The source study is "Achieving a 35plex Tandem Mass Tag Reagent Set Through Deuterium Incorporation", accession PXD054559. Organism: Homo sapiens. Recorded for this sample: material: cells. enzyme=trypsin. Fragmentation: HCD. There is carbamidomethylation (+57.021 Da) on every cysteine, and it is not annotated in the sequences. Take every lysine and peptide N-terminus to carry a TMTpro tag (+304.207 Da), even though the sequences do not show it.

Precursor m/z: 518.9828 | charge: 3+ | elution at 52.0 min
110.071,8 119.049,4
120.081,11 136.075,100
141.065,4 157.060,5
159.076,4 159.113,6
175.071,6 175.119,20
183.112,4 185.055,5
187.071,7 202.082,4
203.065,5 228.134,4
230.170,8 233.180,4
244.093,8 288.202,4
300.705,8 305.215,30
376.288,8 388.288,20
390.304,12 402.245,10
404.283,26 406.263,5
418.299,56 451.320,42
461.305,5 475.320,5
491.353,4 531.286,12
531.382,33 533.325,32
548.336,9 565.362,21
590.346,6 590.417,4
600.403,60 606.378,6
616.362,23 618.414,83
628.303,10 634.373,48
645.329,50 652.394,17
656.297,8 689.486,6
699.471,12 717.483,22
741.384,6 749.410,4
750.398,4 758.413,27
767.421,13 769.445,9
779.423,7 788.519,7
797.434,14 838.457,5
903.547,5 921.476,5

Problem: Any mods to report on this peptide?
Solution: No, nothing to report.

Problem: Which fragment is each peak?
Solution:
451.320 y1 +K
565.362 y2 +N
652.394 y3 +S
767.421 y4 +D
838.457 y5 +A
418.299 b1 +I
531.382 b2 +L
618.414 b3 +S
717.483 b4 +V
788.519 b5 +A
903.547 b6 +D
548.336 y2-NH3
749.410 y4-H2O
750.398 y4-NH3
600.403 b3-H2O
699.471 b4-H2O
390.304 a1
590.417 a3
689.486 a4
159.076 AD-CO internal
175.071 DS-CO internal
185.055 DS-H2O internal
187.071 AD internal
202.082 SN internal
203.065 DS internal
305.215 tag ion

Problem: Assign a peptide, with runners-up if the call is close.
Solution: ILSVADSNK, probability 0.99